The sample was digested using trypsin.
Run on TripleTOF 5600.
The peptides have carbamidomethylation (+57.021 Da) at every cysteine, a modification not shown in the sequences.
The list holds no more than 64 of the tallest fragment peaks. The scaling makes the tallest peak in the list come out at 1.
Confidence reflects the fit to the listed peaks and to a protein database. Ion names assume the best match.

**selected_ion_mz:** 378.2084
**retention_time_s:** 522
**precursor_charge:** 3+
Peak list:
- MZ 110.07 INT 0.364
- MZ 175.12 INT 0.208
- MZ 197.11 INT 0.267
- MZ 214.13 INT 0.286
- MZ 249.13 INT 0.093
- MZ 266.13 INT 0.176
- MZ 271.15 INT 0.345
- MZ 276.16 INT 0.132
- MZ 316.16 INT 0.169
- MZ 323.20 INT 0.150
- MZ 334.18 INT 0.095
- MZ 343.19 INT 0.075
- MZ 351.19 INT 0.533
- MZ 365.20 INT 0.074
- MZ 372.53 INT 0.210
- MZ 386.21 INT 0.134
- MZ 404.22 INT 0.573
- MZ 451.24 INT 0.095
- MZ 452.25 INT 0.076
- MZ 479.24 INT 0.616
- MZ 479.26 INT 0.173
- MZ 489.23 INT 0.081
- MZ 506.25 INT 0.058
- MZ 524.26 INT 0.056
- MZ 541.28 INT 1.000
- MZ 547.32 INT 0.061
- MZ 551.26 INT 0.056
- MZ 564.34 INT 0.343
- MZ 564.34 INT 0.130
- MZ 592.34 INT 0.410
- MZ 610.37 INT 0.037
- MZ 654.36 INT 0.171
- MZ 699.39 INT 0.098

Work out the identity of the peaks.
175.12 y1
276.16 y2
404.22 y3
541.28 y4
271.15 y4^2
654.36 y5
214.13 b2
351.19 b3
479.24 b4
592.34 b5
365.20 b6^2
386.21 y3-H2O
524.26 y4-NH3
451.24 y7-H2O^2
197.11 b2-NH3
323.20 a3
564.34 a5
372.53 parent-NH3^3
110.07 immonium H

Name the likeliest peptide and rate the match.
GRHQIHQTR (prob. 99%)

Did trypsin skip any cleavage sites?
Missed cleavage count: 1; located after R2.